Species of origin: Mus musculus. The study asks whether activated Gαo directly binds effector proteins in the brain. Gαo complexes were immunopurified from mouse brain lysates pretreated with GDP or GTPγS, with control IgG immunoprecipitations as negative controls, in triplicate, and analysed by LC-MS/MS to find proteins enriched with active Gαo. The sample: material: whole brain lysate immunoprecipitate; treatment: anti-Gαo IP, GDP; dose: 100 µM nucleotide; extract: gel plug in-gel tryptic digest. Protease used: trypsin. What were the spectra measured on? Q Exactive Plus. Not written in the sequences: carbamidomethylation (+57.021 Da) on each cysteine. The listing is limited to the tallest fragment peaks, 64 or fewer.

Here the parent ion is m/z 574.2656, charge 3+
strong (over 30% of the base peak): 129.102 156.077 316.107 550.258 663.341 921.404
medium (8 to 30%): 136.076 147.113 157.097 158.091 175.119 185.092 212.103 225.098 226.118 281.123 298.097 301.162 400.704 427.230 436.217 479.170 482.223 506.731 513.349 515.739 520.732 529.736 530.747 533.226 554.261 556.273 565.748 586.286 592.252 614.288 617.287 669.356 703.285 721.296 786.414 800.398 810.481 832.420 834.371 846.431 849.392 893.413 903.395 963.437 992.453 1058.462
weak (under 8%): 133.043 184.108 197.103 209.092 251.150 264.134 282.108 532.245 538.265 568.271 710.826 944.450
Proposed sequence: SGRPSEYGSHLNSSSR (good)
Mods: none | Theoretical neutral mass: 1719.7925 Da | Share of listed intensity explained: 52% | Bond coverage: 9 of 15 | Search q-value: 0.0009 | Source protein: Leucine rich repeat (in FLII) interacting protein 1 (Lrrfip1, A0A087WSF5) | Position in protein: 133-148 | Protein's organism: Mus musculus
Fragment ions: 136.076 immonium Y; 157.097 PS-CO internal; 158.091 y1-NH3; 175.119 y1; 185.092 PS internal; 197.103 SH-CO internal; 225.098 SH internal; 251.150 HL internal; 301.162 b3; 400.704 y7(2+); 436.217 y4; 520.732 b10-H2O(2+); 529.736 b10(2+); 532.245 y5-H2O; 533.226 y5-NH3; 550.258 y5; 554.261 y10(2+); 568.271 p-H2O(3+); 614.288 b6; 663.341 y6; 710.826 y13(2+); 800.398 y7; 834.371 b8; 893.413 a9; 903.395 b9-H2O; 921.404 b9; 944.450 y9; 1058.462 b10